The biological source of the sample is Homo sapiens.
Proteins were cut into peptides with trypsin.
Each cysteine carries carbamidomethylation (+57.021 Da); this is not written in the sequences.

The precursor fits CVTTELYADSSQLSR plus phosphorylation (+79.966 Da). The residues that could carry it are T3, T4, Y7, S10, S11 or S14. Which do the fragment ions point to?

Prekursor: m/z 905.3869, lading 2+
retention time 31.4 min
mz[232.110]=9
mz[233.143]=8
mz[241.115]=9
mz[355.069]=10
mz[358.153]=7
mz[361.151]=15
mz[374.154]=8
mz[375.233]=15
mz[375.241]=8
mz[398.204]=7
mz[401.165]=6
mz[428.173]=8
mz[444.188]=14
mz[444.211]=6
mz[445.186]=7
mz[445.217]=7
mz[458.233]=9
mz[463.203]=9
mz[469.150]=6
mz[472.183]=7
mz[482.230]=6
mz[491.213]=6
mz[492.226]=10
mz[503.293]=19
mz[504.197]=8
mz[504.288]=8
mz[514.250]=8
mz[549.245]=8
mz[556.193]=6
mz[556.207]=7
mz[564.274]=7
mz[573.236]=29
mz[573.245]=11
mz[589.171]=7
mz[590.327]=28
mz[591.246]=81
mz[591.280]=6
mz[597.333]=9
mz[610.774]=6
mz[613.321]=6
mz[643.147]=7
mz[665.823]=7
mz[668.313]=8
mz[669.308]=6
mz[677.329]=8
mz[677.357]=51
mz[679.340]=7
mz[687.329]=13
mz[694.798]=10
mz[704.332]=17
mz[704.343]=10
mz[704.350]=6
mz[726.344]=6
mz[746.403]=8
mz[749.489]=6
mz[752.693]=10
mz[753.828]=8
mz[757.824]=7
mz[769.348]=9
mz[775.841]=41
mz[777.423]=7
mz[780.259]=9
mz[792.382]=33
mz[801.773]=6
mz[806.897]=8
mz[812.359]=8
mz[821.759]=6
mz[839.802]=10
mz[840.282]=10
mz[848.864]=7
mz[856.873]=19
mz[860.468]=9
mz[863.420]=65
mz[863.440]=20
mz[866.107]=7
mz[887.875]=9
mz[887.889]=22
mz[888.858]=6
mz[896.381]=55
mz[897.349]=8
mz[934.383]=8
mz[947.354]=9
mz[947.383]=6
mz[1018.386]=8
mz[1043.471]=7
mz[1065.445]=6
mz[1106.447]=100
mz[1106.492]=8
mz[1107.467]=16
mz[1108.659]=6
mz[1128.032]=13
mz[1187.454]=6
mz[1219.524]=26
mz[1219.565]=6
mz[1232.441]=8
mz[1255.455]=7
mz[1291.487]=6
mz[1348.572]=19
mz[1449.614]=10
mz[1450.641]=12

Compatible with b5 at 591.246, y9 at 1106.447 and y10 at 1219.524: Y7. Not compatible: T4. When tested against y6 at 677.357, y7 at 792.382 and y8 at 863.420, the placement at Y7 holds and the placement at S10 does not. Agreement with b5 at 591.246, y9 at 1106.447 and y10 at 1219.524 is found for Y7 but not for T3. Result: site Y7, CVTTELY[+79.9663]ADSSQLSR.

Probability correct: 99%
Fragment assignments: 1106.447 y9 | 591.246 b5 | 863.420 y8 | 896.381 parent-H2O++ | 677.357 y6 | 775.841 y13++ | 792.382 y7 | 573.236 b5-H2O | 590.327 y5 | 1219.524 y10 | 503.293 y4 | 1348.572 y11 | 704.332 b6 | 361.151 b3 | 375.233 y3 | 444.188 b4-H2O | 1449.614 y12 | 947.354 b7 | 232.110 a2 | 1018.386 b8